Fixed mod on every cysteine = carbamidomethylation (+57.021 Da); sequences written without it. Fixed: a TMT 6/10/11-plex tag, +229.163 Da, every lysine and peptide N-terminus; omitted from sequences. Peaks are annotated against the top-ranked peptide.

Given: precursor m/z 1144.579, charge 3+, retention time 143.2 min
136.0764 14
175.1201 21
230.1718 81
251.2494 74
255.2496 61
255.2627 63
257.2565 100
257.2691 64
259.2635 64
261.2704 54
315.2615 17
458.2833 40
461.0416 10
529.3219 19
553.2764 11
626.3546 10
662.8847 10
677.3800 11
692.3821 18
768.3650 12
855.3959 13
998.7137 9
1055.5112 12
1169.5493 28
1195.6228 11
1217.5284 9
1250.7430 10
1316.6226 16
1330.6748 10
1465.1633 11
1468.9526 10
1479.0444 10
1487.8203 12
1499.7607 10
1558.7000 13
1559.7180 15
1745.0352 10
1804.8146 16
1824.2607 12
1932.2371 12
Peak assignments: y1 +R at 175.1201; y4 +SYQ at 553.2764; y6 +TN at 768.3650; y7 +S at 855.3959; y9 +SL at 1055.5112; y10 +N at 1169.5493; y11 +F at 1316.6226; b2 +LD at 458.2833; b3 +A at 529.3219; b4 +Y at 692.3821; b7++ +SKD at 626.3546; a1 at 315.2615; Imm-Y at 136.0764; cleaved tag at 230.1718
Hits:
1) LDAYSKDTYINMGGQFNSLSTNSYQR (90%)
Formula: C144[13C]8H233N37[15N]2O49S
Cleavages seen: 11 of 25
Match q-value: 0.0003
Protein's organism: Mytilus galloprovincialis
Precursor neutral mass: 3430.715 Da
Order taken from the database: L1-D2, S5-D7, T8-Q15, S18-L19, T21-N22, S23-Q25

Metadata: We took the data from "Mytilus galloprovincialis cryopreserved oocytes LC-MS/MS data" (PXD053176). Sample species: Mytilus galloprovincialis. Sample conditions: material: oocytes; multiplexed conditions: seawater control, DMSO 1.5 M, ethylene glycol 1.5 M, each cryoprotectant with flash freezing or monitored slow freezing; fraction: 8. The digest was prepared with trypsin. The peptides were measured on LTQ Orbitrap Elite.